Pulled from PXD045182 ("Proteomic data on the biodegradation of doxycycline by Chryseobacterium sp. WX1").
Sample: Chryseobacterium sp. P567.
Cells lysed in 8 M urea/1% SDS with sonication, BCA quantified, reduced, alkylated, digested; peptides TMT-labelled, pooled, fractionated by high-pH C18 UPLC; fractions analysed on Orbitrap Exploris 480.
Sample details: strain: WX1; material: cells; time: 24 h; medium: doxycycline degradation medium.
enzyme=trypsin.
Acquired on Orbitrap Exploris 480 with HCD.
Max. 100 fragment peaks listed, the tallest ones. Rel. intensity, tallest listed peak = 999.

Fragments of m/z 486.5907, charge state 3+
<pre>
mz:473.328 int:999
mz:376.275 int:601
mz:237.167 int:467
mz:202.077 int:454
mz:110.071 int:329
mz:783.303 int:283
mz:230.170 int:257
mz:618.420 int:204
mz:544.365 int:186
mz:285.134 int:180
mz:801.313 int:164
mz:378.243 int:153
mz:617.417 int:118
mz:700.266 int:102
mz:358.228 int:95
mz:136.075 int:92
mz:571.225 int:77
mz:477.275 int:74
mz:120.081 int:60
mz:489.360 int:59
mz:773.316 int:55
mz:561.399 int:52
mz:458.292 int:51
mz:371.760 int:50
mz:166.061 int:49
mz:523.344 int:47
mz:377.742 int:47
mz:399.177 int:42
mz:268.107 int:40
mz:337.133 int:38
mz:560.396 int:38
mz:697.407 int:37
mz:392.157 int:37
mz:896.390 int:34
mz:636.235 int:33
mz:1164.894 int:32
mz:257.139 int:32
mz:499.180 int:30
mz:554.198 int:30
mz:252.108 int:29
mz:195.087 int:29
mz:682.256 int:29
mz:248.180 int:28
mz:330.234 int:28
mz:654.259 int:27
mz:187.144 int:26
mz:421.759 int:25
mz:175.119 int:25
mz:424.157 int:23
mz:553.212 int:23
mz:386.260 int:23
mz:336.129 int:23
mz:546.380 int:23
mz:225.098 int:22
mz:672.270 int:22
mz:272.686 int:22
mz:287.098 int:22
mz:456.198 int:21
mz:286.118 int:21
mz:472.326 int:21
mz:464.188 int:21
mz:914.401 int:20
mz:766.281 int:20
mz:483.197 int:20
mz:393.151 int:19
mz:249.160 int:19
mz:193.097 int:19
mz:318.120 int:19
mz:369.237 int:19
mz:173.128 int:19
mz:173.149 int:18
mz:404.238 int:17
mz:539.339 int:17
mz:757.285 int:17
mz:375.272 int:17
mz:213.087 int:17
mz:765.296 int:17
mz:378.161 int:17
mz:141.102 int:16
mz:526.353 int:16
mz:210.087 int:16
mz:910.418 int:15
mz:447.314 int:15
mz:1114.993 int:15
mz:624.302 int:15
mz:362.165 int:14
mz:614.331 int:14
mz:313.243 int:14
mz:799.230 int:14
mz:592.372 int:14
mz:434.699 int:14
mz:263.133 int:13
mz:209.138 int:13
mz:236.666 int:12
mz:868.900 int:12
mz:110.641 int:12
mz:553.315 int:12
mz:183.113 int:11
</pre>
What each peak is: y2 = 473.328 | y1 = 376.275 | y2^2+ = 237.167 | imm H = 110.071 | b7-H2O = 783.303 | intact tag = 230.170 | y3 = 544.365 | b2 = 285.134 | b7 = 801.313 | b6 = 700.266 | b5 = 571.225 | imm F = 120.081 | a7 = 773.316 | b3 = 399.177 | b7-H2O^2+ = 392.157 | b8-H2O = 896.390 | a2 = 257.139 | b5-NH3 = 554.198 | internal HN = 252.108 | b6-H2O = 682.256 | internal HNGD = 424.157 | b5-H2O = 553.212 | a6 = 672.270 | y3^2+ = 272.686 | internal NGD = 287.098 | b4 = 456.198 | b5^2+ = 286.118 | b8 = 914.401 | y3-H2O = 526.353
Leading candidate: FHNGDETIAPK[TMT6plex]
Probability: 0.99
PTMs: a TMT 6/10/11-plex tag on K11 | Theoretical neutral mass: 1456.7513 Da | Cleavages seen: 9 of 10 | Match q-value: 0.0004 | Neutral mass: 1456.750 Da | Order not shown by the fragments: F1-H2